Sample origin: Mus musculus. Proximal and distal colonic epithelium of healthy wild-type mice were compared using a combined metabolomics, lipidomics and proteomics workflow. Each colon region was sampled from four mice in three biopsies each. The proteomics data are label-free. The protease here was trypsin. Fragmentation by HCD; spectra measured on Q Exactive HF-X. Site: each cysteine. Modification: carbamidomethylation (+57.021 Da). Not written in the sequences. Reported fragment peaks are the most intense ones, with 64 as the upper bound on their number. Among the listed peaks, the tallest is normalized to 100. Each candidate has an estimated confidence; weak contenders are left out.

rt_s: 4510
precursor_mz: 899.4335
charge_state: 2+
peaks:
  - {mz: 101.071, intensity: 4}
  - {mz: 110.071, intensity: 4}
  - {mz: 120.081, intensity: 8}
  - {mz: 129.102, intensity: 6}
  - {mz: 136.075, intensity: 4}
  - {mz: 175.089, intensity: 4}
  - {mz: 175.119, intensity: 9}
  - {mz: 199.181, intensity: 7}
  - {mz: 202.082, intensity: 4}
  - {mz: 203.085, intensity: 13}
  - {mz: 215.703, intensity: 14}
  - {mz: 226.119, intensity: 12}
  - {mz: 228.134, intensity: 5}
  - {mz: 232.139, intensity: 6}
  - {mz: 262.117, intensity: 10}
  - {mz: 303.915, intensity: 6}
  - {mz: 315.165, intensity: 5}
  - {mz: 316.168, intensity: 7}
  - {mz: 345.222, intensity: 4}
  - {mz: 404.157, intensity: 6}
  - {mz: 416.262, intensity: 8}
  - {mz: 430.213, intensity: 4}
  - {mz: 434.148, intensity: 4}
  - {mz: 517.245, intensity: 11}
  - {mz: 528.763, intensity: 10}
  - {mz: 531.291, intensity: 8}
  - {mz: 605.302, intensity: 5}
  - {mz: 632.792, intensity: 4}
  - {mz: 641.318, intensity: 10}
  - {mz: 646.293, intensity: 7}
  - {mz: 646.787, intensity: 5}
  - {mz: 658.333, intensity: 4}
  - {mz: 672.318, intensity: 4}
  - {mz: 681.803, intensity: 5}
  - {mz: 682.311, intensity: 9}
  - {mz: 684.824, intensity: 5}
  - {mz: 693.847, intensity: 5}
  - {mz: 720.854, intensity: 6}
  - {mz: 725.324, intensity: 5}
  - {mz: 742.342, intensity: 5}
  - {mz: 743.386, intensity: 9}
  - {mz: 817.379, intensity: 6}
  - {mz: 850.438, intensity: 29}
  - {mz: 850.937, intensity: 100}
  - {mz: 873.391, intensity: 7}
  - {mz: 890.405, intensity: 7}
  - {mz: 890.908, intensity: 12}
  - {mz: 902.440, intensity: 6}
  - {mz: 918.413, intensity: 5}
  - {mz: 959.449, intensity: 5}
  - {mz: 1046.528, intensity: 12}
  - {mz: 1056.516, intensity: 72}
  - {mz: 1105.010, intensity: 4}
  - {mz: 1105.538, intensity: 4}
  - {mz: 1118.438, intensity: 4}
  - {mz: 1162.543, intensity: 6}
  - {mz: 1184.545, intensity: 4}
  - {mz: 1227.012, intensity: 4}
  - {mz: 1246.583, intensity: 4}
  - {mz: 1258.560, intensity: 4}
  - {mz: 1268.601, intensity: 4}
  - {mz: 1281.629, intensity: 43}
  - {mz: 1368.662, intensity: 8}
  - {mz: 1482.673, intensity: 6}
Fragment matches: 175.119 (y1) | 232.139 (y2) | 345.222 (y3) | 605.302 (y5) | 902.440 (y8) | 959.449 (y9) | 1056.516 (y10) | 528.763 (y10++) | 1281.629 (y12) | 641.318 (y12++) | 1368.662 (y13) | 684.824 (y13++) | 203.085 (b2) | 316.168 (b3) | 430.213 (b4) | 517.245 (b5) | 632.792 (y12-NH3++) | 725.324 (b7-NH3) | 1046.528 (b11-H2O) | 175.089 (a2) | 890.908 (parent-NH3++) | 202.082 (NS internal) | 226.119 (PQ internal) | 228.134 (LN internal) | 315.165 (LNS internal) | 101.071 (immonium Q)
Shortlist:
1. MALNSPQPGPAEMELGR - 99%
Modifications: none | Calculated mass: 1796.8549 Da | Mass error: -1.4 ppm | Matched intensity: 46% | Bond coverage: 11 of 16 | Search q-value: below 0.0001 | From protein: Inositol 1,4,5-triphosphate receptor associated 1 (Irag1, Q9WUX5) | Taxon: Mus musculus | Observed mass: 1796.852 Da | Residues the ladder does not order: M1-A2, P6-Q7, P10-E12, M13-E14